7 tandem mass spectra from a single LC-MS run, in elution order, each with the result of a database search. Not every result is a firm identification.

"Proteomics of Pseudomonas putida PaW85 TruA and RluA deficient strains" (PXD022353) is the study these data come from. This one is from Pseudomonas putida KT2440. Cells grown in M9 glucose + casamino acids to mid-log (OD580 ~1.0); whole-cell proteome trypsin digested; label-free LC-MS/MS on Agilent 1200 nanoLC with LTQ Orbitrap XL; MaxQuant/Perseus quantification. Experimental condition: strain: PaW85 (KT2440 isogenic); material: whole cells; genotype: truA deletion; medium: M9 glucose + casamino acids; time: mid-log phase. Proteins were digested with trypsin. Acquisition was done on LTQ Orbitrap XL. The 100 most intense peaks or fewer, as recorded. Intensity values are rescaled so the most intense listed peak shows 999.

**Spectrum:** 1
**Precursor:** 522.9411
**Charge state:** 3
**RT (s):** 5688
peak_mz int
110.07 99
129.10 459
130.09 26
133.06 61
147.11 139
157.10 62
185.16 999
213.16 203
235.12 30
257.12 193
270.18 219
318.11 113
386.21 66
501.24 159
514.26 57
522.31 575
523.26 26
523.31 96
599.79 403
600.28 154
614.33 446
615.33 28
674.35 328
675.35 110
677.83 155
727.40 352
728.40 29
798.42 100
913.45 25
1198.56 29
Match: VIGVGGGGGN(+0.98)AVNHMVK (highly likely, 85%) or VIGVGGGGGNAVN(+0.98)HMVK (less likely, 10%)
Modifications: deamidation on N10; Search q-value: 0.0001
Labelled peaks (best match):
  110.07 imm. H
  129.10 y1-H2O
  130.09 y1-NH3
  147.11 y1
  157.10 GV internal
  185.16 a2
  213.16 b2
  270.18 b3
  599.79 y13²⁺
  600.28 y13²⁺+i
  677.83 y15²⁺
  798.42 y7
  913.45 y8
  1198.56 y13

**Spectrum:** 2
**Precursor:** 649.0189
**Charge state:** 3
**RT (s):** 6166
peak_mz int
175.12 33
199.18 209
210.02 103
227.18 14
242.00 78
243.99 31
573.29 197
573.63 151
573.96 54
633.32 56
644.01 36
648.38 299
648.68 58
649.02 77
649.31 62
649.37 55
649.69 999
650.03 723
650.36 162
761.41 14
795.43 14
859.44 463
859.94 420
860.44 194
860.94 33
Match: LLPAREFPMQKEEVTR with an M+1 precursor (highly likely, 90%)
Modifications: none; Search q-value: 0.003
Labelled peaks:
  175.12 y1
  199.18 a2
  227.18 b2
  573.29 y14³⁺
  573.63 y14³⁺+i
  573.96 y14³⁺+2i
  633.32 y5
  648.68 parent³⁺
  649.02 parent³⁺+i
  761.41 y6
  859.44 y14²⁺
  859.94 y14²⁺+i
  860.44 y14²⁺+2i
  860.94 y14²⁺+3i

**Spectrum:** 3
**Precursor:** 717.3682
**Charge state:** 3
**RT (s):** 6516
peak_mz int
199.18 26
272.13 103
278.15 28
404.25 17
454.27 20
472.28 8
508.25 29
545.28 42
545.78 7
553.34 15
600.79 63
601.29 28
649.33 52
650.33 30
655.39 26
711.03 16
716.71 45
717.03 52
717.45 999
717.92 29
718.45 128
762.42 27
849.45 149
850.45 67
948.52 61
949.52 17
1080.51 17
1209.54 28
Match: RN(+0.98)GKVVMGGDGQVSLGNTVMK with an M+2 precursor (highly likely, 90%)
Modifications: deamidation on N2
Labelled peaks:
  272.13 b2
  278.15 y2
  508.25 b10²⁺
  600.79 b12²⁺
  601.29 b12²⁺+i
  649.33 y6
  655.39 b6
  711.03 parent-NH3³⁺
  762.42 y7
  849.45 y8
  850.45 y8+i
  948.52 y9
  949.52 y9+i

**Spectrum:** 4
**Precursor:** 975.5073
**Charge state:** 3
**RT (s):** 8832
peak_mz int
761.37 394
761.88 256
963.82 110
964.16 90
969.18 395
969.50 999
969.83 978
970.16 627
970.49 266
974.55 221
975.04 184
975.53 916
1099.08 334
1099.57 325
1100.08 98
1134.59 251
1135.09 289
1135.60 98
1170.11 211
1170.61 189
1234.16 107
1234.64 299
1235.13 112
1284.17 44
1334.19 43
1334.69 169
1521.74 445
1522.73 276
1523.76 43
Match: QQTVQAAGPSHNIGAGFLGTGTTLADVRR with an M+1 precursor (less likely, 30%) or QQTVQ(+0.98)AAGPSHNIGAGFLGTGTTLADVRR (less likely, 25%)
Labelled peaks (best match):
  969.18 parent-H2O³⁺
  969.50 parent-NH3³⁺
  969.83 parent-NH3³⁺+i
  970.16 parent-NH3³⁺+2i
  970.49 parent-NH3³⁺+3i
  1099.08 y22²⁺
  1134.59 y23²⁺
  1135.09 y23²⁺+i
  1135.60 y23²⁺+2i
  1170.11 y24²⁺
  1170.61 y24²⁺+i
  1234.16 y25²⁺
  1334.19 y27²⁺
  1334.69 y27²⁺+i

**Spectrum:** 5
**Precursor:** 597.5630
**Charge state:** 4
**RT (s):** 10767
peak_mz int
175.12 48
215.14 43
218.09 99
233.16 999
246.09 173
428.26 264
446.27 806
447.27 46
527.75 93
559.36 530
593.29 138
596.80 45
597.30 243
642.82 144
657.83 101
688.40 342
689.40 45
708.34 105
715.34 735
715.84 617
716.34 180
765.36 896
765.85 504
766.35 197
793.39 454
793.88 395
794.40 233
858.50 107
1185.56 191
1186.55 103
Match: FGLRGHESSTLEDVGLEIGLTR with an M+1 precursor (highly likely, 90%)
Modifications: none; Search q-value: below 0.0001
Labelled peaks:
  175.12 y1
  215.14 TL internal
  428.26 y4-H2O
  446.27 y4
  447.27 y4+i
  527.75 b10-H2O²⁺
  559.36 y5
  657.83 b12²⁺
  688.40 y6
  689.40 y6+i
  715.34 b13²⁺
  715.84 b13²⁺+i
  716.34 b13²⁺+2i
  793.39 b15²⁺
  793.88 b15²⁺+i
  858.50 y8

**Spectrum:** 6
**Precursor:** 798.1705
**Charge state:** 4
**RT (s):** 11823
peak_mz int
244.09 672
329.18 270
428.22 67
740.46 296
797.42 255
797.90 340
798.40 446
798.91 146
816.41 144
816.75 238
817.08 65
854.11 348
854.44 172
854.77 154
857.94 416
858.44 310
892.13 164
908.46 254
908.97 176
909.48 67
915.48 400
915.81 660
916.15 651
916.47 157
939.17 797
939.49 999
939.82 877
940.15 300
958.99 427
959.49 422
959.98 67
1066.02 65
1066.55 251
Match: AGDIAALIGM(+15.99)KDVTTGDTLC(+57.02)NADKPIILER with an M+2 precursor (about even, 60%)
Labelled peaks:
  244.09 b3
  428.22 b5
  740.46 y6
  857.94 y15²⁺
  858.44 y15²⁺+i
  908.46 y16²⁺
  908.97 y16²⁺+i
  909.48 y16²⁺+2i
  958.99 y17²⁺
  959.49 y17²⁺+i
  959.98 y17²⁺+2i
  1066.02 y19²⁺

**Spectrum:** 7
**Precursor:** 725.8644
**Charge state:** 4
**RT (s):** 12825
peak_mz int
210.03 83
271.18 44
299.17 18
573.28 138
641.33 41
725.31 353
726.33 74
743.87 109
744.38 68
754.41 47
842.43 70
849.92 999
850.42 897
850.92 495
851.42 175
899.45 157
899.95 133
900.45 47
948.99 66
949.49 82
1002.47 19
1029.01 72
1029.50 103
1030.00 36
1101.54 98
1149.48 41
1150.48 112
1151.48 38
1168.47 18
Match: MKVPSEGIC(+57.02)VVPDMLRGDVEIPWDR with an M+2 precursor (more likely than not, 65%) or MKVPTEGVC(+57.02)VVPDMLRGDVEIPWDR with an M+2 precursor (less likely, 25%)
Labelled peaks (best match):
  573.28 y4
  743.87 y12²⁺
  744.38 y12²⁺+i
  849.92 y14²⁺
  850.42 y14²⁺+i
  850.92 y14²⁺+2i
  851.42 y14²⁺+3i
  899.45 y15²⁺
  899.95 y15²⁺+i
  900.45 y15²⁺+2i
  948.99 y16²⁺
  949.49 y16²⁺+i
  1002.47 b9
  1029.01 y17²⁺
  1029.50 y8
  1101.54 b10